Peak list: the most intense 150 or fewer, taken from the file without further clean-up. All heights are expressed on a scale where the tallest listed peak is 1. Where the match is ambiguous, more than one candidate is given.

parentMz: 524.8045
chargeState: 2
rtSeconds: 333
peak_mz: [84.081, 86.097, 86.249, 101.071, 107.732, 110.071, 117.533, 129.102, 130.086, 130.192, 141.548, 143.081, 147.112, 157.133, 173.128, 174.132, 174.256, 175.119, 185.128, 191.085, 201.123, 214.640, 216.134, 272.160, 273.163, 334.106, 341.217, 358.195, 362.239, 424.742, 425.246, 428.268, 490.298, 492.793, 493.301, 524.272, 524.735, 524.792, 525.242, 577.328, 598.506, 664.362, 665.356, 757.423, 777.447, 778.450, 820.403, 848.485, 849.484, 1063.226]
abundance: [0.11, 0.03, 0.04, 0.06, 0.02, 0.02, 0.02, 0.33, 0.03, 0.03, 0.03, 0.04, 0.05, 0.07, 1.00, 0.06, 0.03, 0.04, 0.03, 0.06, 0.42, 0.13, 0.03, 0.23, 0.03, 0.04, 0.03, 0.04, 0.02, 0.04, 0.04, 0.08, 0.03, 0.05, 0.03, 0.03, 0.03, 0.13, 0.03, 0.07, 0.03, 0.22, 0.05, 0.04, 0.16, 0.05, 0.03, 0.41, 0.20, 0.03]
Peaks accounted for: 84.081 -> immonium K-NH3; 86.097 -> immonium L/I; 129.102 -> y1-H2O; 130.086 -> y1-NH3; 147.112 -> y1; 157.133 -> internal AL-CO; 173.128 -> a2; 174.132 -> a2 isotope; 185.128 -> internal AL; 201.123 -> b2; 216.134 -> internal SK; 272.160 -> b3; 273.163 -> b3 isotope; 362.239 -> y3; 424.742 -> y9²⁺; 425.246 -> y9²⁺ isotope; 490.298 -> y5; 577.328 -> y6; 664.362 -> y7; 777.447 -> y8; 778.450 -> y8 isotope; 848.485 -> y9; 849.484 -> y9 isotope
Leading candidate: TVALSSGASKK
Reliability: high
Modified residues: none; Theoretical neutral mass: 1047.5924 Da; Matched intensity: 76%; Protein: Enoyl reductase (ER) domain-containing protein (ASPBRDRAFT_131303, A0A1L9UD52); Residues: 195-205; Neutral mass: 1047.594 Da; Order not fixed by the main ion series: T1-V2, G7-A8, S9-K10

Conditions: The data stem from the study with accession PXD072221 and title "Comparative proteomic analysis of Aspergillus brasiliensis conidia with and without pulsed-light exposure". Taxon: Aspergillus brasiliensis CBS 101740. Recorded for this sample: strain: CBS 101740; material: conidia; treatment: pulsed light; dose: 1.24 J/cm2. The digestion used trypsin. Note that the instrument was Q Exactive HF.